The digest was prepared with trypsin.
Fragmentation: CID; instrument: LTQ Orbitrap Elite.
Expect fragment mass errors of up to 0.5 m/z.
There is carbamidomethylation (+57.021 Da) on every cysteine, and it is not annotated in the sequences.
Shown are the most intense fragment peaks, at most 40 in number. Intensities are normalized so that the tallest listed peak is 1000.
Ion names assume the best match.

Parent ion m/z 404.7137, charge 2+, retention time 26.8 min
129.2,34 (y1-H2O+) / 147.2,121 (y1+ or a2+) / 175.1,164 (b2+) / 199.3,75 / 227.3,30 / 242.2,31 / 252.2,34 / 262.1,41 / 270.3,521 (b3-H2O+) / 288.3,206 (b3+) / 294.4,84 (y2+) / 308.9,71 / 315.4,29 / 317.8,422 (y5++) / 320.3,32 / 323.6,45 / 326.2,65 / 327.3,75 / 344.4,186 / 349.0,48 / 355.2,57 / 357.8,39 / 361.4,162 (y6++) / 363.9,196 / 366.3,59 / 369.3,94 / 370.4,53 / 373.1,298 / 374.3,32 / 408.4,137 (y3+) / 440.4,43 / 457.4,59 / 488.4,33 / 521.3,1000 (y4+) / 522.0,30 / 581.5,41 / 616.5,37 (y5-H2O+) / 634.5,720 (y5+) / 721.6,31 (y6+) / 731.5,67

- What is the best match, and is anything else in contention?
  SSLINM[+15.9949]K, probability 99%

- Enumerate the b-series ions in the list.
  b2 and b3.

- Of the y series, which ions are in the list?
  y2, y3, y4, y5 and y6.

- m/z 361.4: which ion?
  m/z 361.4 is y6++: the last 6 residues (SLINMK), charge 2+.

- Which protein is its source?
  Protein timeless (tim, P49021), residues 563 to 569.